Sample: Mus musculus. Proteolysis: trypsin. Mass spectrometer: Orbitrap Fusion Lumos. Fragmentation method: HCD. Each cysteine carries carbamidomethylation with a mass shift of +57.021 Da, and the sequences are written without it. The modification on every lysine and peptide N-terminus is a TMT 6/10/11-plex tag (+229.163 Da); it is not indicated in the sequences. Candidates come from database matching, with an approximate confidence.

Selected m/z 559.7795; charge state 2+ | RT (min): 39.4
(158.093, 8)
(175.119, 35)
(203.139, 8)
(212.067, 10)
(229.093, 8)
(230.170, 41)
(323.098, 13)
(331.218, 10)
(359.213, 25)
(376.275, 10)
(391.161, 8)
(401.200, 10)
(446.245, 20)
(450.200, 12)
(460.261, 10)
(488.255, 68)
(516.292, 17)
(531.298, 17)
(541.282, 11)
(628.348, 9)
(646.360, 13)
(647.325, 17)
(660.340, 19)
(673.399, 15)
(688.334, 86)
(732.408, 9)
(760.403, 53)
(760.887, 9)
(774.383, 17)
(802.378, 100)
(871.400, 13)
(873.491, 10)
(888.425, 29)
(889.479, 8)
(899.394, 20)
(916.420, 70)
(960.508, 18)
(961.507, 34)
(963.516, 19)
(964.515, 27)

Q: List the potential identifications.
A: EEAENNLA, 95%

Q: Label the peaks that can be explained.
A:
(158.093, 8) [?]
(175.119, 35) [?]
(203.139, 8) [y2]
(212.067, 10) [?]
(229.093, 8) [int NN]
(230.170, 41) [tag ion]
(323.098, 13) [?]
(331.218, 10) [a1]
(359.213, 25) [b1]
(376.275, 10) [?]
(391.161, 8) [?]
(401.200, 10) [?]
(446.245, 20) [?]
(450.200, 12) [?]
(460.261, 10) [a2]
(488.255, 68) [b2]
(516.292, 17) [?]
(531.298, 17) [a3]
(541.282, 11) [b3-H2O]
(628.348, 9) [?]
(646.360, 13) [?]
(647.325, 17) [?]
(660.340, 19) [a4]
(673.399, 15) [?]
(688.334, 86) [b4]
(732.408, 9) [?]
(760.403, 53) [?]
(760.887, 9) [?]
(774.383, 17) [a5]
(802.378, 100) [b5]
(871.400, 13) [?]
(873.491, 10) [?]
(888.425, 29) [a6]
(889.479, 8) [?]
(899.394, 20) [b6-NH3]
(916.420, 70) [b6]
(960.508, 18) [?]
(961.507, 34) [?]
(963.516, 19) [?]
(964.515, 27) [?]